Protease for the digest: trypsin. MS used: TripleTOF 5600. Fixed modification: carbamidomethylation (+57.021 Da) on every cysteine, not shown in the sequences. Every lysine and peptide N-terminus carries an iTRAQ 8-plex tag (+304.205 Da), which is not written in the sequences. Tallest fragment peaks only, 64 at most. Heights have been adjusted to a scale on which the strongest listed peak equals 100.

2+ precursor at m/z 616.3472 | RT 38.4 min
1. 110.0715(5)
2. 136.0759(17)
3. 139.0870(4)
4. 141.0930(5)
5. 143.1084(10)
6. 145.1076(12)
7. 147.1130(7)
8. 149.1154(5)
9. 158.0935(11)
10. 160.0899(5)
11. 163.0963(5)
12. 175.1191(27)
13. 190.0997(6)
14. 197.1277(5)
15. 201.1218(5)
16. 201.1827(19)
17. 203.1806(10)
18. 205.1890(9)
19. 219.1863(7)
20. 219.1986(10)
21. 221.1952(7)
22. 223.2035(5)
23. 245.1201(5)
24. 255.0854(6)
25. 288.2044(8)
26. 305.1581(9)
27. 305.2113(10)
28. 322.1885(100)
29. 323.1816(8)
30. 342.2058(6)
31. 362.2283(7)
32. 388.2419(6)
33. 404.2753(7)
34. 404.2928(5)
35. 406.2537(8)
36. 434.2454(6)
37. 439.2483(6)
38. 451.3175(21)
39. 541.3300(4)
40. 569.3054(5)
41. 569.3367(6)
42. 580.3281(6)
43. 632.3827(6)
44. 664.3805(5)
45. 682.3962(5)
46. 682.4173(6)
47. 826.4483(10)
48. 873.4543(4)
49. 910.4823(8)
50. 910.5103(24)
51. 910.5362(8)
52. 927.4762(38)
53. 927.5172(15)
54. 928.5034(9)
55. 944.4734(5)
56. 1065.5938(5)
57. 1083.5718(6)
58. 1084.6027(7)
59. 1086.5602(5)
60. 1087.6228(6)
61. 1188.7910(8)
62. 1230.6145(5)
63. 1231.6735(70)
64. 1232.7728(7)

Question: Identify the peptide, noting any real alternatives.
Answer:
1. TYLLDFR (0.90)

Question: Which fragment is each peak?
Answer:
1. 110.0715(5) ?
2. 136.0759(17) imm. Y
3. 139.0870(4) ?
4. 141.0930(5) ?
5. 143.1084(10) ?
6. 145.1076(12) ?
7. 147.1130(7) ?
8. 149.1154(5) ?
9. 158.0935(11) y1-NH3
10. 160.0899(5) ?
11. 163.0963(5) ?
12. 175.1191(27) y1
13. 190.0997(6) ?
14. 197.1277(5) ?
15. 201.1218(5) ?
16. 201.1827(19) ?
17. 203.1806(10) ?
18. 205.1890(9) ?
19. 219.1863(7) ?
20. 219.1986(10) ?
21. 221.1952(7) ?
22. 223.2035(5) ?
23. 245.1201(5) ?
24. 255.0854(6) ?
25. 288.2044(8) ?
26. 305.1581(9) y2-NH3
27. 305.2113(10) intact tag
28. 322.1885(100) y2
29. 323.1816(8) ?
30. 342.2058(6) int. LLD
31. 362.2283(7) ?
32. 388.2419(6) ?
33. 404.2753(7) ?
34. 404.2928(5) ?
35. 406.2537(8) b1
36. 434.2454(6) ?
37. 439.2483(6) ?
38. 451.3175(21) ?
39. 541.3300(4) a2
40. 569.3054(5) ?
41. 569.3367(6) ?
42. 580.3281(6) ?
43. 632.3827(6) ?
44. 664.3805(5) ?
45. 682.3962(5) ?
46. 682.4173(6) b3
47. 826.4483(10) y6
48. 873.4543(4) ?
49. 910.4823(8) ?
50. 910.5103(24) b5
51. 910.5362(8) ?
52. 927.4762(38) ?
53. 927.5172(15) ?
54. 928.5034(9) ?
55. 944.4734(5) ?
56. 1065.5938(5) ?
57. 1083.5718(6) ?
58. 1084.6027(7) ?
59. 1086.5602(5) ?
60. 1087.6228(6) ?
61. 1188.7910(8) ?
62. 1230.6145(5) ?
63. 1231.6735(70) ?
64. 1232.7728(7) ?

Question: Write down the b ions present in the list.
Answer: b1, b3 and b5.